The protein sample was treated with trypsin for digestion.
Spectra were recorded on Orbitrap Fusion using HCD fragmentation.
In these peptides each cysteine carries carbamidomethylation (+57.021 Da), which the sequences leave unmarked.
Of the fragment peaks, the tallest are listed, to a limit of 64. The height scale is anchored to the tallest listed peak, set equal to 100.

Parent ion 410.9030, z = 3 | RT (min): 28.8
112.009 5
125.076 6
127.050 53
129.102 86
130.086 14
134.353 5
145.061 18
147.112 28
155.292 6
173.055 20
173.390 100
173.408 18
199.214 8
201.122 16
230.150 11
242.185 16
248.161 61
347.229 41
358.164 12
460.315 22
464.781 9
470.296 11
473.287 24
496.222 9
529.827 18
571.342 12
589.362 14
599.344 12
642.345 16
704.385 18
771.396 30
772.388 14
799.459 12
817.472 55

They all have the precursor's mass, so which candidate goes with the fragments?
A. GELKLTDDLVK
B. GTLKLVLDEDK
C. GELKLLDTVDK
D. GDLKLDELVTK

Answer: D
Ion types: b and y; matched: 1 for A, 1 for B, 1 for C and 12 for D.

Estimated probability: 0.99
Fragment matches: 129.102 is y1-H2O, 130.086 is y1-NH3, 145.061 is a2, 147.112 is y1, 173.055 is b2, 201.122 is internal VT, 230.150 is y2-H2O, 242.185 is internal LK, 248.161 is y2, 347.229 is y3, 358.164 is internal LDE, 460.315 is y4, 470.296 is internal DLKL, 473.287 is y8++, 529.827 is y9++, 571.342 is y5-H2O, 589.362 is y5, 642.345 is b6, 704.385 is y6, 771.396 is b7, 799.459 is y7-H2O, 817.472 is y7